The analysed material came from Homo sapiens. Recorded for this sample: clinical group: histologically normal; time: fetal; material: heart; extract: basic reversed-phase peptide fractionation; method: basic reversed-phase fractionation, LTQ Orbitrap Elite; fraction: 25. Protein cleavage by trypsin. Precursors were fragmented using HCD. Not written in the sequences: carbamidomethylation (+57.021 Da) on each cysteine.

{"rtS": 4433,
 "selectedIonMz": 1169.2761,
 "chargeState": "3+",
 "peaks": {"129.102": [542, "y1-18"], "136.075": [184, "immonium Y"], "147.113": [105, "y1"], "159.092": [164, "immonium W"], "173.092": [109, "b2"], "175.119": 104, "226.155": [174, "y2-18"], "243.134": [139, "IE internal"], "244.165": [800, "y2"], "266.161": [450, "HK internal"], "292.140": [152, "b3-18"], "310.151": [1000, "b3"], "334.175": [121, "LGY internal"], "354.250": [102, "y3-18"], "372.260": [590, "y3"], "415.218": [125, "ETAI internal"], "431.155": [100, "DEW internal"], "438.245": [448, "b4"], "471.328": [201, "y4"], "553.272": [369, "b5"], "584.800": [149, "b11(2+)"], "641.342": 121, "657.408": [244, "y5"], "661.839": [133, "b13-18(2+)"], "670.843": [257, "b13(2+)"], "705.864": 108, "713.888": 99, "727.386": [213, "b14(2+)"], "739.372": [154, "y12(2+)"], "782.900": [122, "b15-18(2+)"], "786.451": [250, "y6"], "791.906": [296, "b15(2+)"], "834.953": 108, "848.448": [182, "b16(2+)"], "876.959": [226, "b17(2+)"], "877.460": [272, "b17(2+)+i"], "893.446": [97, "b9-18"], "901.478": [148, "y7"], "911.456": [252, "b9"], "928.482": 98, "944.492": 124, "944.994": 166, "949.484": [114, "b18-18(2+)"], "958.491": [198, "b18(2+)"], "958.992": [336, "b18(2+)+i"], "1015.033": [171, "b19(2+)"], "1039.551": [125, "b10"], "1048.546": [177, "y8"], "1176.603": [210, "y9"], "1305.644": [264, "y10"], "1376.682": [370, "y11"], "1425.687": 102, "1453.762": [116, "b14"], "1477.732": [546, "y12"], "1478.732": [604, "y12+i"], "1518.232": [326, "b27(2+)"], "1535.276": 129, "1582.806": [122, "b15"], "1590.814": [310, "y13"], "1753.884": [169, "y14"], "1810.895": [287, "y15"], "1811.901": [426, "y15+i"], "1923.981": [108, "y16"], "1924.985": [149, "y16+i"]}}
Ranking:
#1 TAHKN(deam)GSTLKETAIELGYLTAEQFDEWVKPK: firm
Modifications: deamidation on N5 | Calculated mass: 3504.7777 Da | Precursor error: +8.2 ppm | Cleavages seen: 25 of 30 | Source protein: Fumarate hydratase, mitochondrial (FH, P07954) | Protein positions: 474-504 | Neutral mass: 3504.806 Da